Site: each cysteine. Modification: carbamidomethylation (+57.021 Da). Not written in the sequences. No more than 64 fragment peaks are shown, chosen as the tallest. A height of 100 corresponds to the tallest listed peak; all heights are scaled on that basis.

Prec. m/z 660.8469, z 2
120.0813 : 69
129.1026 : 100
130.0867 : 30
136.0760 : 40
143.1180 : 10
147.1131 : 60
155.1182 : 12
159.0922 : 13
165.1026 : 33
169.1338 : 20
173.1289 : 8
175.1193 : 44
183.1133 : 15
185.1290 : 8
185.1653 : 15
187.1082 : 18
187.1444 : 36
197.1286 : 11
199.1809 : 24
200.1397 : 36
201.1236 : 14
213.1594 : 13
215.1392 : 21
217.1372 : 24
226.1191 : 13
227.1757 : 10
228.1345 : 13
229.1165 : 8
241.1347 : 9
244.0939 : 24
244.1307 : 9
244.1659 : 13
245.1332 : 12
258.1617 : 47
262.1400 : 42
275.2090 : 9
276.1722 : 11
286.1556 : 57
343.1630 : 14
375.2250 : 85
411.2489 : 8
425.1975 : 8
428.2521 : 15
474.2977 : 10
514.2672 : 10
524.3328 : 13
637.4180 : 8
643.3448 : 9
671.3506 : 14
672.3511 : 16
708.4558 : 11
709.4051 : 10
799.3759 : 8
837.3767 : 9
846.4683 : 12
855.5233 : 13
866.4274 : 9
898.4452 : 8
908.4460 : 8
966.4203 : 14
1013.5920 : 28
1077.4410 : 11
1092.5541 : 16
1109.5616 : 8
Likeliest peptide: FCGTFAILHVR
Probability: 0.90
Mods: only the fixed ones; Protein match: Glucose 1,6-bisphosphate synthase (PGM2L1, Q6PCE3); Precursor neutral mass: 1319.679 Da; Residues the ladder does not order: F1-C2, G3-T4, H9-V10
Matched peaks: 120.0813 immonium F, 175.1193 y1, 411.2489 y3, 524.3328 y4, 637.4180 y5, 708.4558 y6, 855.5233 y7, 1013.5920 y9

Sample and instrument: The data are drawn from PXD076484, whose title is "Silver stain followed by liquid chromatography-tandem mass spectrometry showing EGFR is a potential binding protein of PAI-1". Species sampled: Homo sapiens. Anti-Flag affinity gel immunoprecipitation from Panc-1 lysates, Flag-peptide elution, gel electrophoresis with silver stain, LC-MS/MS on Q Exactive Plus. The sample: strain: Panc-1; material: pancreatic ductal adenocarcinoma cells; treatment: pull-down with bait Flag-PAI-1; extract: anti-Flag immunoprecipitate. Digestion: trypsin. Fragmentation was carried out by HCD, with Q Exactive Plus as the instrument.